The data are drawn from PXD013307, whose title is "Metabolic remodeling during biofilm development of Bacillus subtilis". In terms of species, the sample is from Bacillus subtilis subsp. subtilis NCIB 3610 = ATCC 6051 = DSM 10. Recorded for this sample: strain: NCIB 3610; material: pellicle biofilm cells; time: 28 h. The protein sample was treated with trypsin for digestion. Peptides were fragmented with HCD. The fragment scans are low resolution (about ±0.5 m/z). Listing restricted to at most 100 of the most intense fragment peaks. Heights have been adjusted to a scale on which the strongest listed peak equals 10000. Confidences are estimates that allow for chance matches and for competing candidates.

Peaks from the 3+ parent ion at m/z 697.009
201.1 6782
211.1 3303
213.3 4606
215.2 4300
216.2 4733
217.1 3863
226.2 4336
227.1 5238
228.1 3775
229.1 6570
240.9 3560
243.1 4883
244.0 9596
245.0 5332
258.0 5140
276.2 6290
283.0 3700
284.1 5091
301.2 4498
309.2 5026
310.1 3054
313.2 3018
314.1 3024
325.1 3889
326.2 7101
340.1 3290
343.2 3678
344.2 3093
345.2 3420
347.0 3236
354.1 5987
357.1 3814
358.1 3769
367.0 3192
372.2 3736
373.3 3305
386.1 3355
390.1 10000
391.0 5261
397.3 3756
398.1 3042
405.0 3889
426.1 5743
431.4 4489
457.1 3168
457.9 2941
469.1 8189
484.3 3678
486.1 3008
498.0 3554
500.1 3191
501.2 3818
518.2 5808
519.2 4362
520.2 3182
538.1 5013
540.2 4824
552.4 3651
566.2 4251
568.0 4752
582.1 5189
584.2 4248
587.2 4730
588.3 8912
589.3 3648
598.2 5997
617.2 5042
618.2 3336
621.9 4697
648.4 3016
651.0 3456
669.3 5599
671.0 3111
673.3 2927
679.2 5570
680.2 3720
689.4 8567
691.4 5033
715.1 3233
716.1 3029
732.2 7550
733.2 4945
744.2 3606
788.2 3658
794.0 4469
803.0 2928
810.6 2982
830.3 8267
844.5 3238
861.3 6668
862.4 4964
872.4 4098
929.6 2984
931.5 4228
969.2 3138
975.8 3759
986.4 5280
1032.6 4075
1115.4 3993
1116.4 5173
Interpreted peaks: [(276.2, "y2"), (390.1, "y3"), (518.2, "y4"), (617.2, "y5"), (732.2, "y6"), (861.3, "y7"), (552.4, "y9^2"), (673.3, "y11^2"), (810.6, "y13^2"), (354.1, "b3"), (469.1, "b4"), (744.2, "b6"), (872.4, "b7"), (986.4, "b8"), (1115.4, "b9")]
Sequence: (pyro)-QELDQFKNELEDVKNEK, very strong, 99%
Protein: Trifunctional nucleotide phosphoesterase protein YfkN (yfkN, O34313); Organism: Bacillus subtilis; Observed mass: 2088.005 Da; Residues whose order the peaks leave open: Q1-L3, Q5-F6, E16-K17